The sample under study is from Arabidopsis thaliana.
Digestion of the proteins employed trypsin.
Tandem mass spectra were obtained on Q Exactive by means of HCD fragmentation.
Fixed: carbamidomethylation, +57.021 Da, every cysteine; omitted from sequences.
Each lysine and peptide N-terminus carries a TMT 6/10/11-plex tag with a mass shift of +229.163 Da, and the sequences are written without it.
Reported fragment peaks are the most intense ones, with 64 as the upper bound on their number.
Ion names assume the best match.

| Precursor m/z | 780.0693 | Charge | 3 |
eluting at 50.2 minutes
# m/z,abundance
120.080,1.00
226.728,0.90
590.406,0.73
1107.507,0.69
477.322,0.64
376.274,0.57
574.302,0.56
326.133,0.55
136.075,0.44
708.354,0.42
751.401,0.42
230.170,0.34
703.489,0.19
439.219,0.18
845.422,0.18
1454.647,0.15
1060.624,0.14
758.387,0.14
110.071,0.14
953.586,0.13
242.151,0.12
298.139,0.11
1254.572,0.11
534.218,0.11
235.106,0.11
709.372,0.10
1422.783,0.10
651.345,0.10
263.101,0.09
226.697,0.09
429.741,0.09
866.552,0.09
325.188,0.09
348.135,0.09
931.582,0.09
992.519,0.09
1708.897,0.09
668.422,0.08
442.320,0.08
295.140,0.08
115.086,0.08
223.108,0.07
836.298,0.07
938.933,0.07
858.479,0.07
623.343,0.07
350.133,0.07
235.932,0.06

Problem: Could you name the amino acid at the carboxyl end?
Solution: Lysine, i.e. K.

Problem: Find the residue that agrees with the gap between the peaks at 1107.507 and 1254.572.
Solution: Measured gap 147.065 versus residue mass 147.068: a match to phenylalanine (F).

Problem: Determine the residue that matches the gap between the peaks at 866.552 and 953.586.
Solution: The difference is 87.034, which corresponds to serine (S), residue mass 87.032.

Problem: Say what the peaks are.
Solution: [(376.274, "y1"), (477.322, "y2"), (590.406, "y3"), (703.489, "y4"), (866.552, "y5"), (953.586, "y6"), (574.302, "b3"), (758.387, "b5"), (845.422, "b6"), (1107.507, "b8"), (1254.572, "b9"), (1454.647, "b11-H2O"), (235.106, "int(SF)"), (263.101, "int(FD)"), (350.133, "int(SFD)"), (534.218, "int(PSSFD)"), (120.080, "Imm-F"), (136.075, "Imm-Y"), (230.170, "intact tag")]

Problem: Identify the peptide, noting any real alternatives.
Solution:
#1 QSEPSSFDFMSYIITK: 99%

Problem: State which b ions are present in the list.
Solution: b3, b5, b6, b8 and b9.

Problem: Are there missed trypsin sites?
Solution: No, none.

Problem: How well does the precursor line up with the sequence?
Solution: The theoretical value, m/z 780.0729, yields a relative error of -4.6 ppm.